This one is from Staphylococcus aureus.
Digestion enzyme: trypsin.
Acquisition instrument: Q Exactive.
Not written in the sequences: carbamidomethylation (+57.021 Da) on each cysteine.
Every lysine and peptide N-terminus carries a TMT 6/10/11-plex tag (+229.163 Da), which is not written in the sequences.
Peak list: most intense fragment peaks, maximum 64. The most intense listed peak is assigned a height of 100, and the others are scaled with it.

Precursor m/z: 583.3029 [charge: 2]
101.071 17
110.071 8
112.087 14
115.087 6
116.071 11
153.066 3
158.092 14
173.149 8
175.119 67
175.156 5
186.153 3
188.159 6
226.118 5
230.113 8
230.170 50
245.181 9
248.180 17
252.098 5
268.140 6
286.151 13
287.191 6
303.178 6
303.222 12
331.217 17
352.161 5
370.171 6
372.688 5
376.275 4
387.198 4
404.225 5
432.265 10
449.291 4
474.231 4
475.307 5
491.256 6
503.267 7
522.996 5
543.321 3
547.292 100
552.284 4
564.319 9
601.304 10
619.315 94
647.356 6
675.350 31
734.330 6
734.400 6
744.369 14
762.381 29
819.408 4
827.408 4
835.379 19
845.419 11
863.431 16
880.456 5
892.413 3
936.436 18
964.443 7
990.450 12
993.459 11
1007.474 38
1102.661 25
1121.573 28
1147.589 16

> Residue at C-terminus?
It is arginine (R).

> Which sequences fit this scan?
TTDQSTQR
Est. probability: 99%

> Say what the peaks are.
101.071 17 imm(Q)
110.071 8 unassigned
112.087 14 imm(R-NH3)
115.087 6 unassigned
116.071 11 unassigned
153.066 3 unassigned
158.092 14 y1-NH3+
173.149 8 unassigned
175.119 67 y1+
175.156 5 unassigned
186.153 3 unassigned
188.159 6 unassigned
226.118 5 unassigned
230.113 8 int. TQ
230.170 50 tag ion
245.181 9 unassigned
248.180 17 unassigned
252.098 5 unassigned
268.140 6 unassigned
286.151 13 y2-NH3+
287.191 6 unassigned
303.178 6 y2+
303.222 12 a1+
331.217 17 b1+
352.161 5 unassigned
370.171 6 unassigned
372.688 5 unassigned
376.275 4 unassigned
387.198 4 y3-NH3+
404.225 5 y3+
432.265 10 b2+
449.291 4 unassigned
474.231 4 y4-NH3+
475.307 5 unassigned
491.256 6 y4+
503.267 7 unassigned
522.996 5 unassigned
543.321 3 unassigned
547.292 100 b3+
552.284 4 unassigned
564.319 9 unassigned
601.304 10 y5-H2O+
619.315 94 y5+
647.356 6 a4+
675.350 31 b4+
734.330 6 unassigned
734.400 6 unassigned
744.369 14 b5-H2O+
762.381 29 b5+
819.408 4 unassigned
827.408 4 unassigned
835.379 19 unassigned
845.419 11 b6-H2O+
863.431 16 b6+
880.456 5 unassigned
892.413 3 unassigned
936.436 18 unassigned
964.443 7 unassigned
990.450 12 unassigned
993.459 11 unassigned
1007.474 38 unassigned
1102.661 25 unassigned
1121.573 28 unassigned
1147.589 16 unassigned

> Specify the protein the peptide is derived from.
Quinolone resistance protein NorB (D7S40_08570, A0A641A6V9), residues 58 to 65; it is shared, with other genes numbering 7.

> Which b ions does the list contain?
b1, b2, b3, b4, b5 and b6.